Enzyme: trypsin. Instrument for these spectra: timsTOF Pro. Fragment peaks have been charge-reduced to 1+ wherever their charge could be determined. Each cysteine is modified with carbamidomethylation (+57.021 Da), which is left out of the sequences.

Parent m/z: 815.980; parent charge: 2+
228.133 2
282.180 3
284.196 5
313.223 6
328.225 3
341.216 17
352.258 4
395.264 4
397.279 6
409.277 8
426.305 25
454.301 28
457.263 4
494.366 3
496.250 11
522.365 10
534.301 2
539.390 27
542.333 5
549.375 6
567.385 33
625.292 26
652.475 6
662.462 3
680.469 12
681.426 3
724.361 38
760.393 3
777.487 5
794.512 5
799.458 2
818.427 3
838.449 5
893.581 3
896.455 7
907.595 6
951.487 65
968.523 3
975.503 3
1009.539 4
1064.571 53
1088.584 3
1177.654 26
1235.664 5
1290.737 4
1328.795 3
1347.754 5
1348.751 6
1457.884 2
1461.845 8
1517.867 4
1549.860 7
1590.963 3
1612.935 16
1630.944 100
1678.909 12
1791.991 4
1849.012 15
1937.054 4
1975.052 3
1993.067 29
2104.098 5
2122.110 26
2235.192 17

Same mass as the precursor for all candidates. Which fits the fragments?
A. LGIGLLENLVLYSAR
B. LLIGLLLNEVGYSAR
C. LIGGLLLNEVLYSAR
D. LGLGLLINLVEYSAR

Candidate D: LGLGLLINLVEYSAR.

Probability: 99%
Labelled peaks: y4 496.250; y5 625.292; y6 724.361; y8 951.487; y9 1064.571; y10 1177.654; y11 1290.737; y12 1347.754; y14 1517.867; b3 284.196; b4 341.216; b5 454.301; b6 567.385; b7 680.469; b8 794.512; b9 907.595; b6-18 549.375; b7-18 662.462; b8-17 777.487; a4 313.223; a5 426.305; a6 539.390; a7 652.475; prec 1630.944; int(IN) 228.133; int(LGLL) 397.279; y12 M+1 1348.751